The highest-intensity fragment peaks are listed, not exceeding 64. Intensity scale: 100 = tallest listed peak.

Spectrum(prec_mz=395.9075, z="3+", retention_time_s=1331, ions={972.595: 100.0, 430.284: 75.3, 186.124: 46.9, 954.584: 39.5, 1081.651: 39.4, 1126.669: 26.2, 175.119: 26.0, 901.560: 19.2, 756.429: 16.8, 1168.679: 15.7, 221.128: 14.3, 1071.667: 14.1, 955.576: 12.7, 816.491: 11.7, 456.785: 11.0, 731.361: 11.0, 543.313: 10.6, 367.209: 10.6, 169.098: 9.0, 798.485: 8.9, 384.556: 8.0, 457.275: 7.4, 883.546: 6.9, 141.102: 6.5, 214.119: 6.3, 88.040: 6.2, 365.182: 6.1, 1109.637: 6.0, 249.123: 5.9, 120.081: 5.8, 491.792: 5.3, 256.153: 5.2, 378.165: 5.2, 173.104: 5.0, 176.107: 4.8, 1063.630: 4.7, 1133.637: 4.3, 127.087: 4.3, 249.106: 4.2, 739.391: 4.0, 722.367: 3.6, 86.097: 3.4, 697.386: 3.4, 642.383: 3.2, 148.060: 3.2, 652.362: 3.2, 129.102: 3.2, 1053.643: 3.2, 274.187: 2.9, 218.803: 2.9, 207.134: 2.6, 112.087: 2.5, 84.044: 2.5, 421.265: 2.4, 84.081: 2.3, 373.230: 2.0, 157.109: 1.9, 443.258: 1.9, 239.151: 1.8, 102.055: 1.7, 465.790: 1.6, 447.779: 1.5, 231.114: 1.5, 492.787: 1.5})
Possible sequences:
1) NVARVLCRVR: 80%
2) something unlisted: 20%
Peak identities:
175.119 → y1
274.187 → y2
430.284 → y3
373.230 → y6++
901.560 → y7
972.595 → y8
1071.667 → y9
214.119 → b2
221.128 → b4++
756.429 → b7
157.109 → y1-H2O
207.134 → y3-NH3++
955.576 → y8-NH3
739.391 → b7-NH3
186.124 → a2
86.097 → immonium L/I
112.087 → immonium R-NH3

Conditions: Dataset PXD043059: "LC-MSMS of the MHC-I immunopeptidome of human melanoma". Sample source (organism): Homo sapiens. The sample: extract: MHC class I immunoprecipitated peptides. Sample preparation did not include digestion with a protease. Run on orbitrap.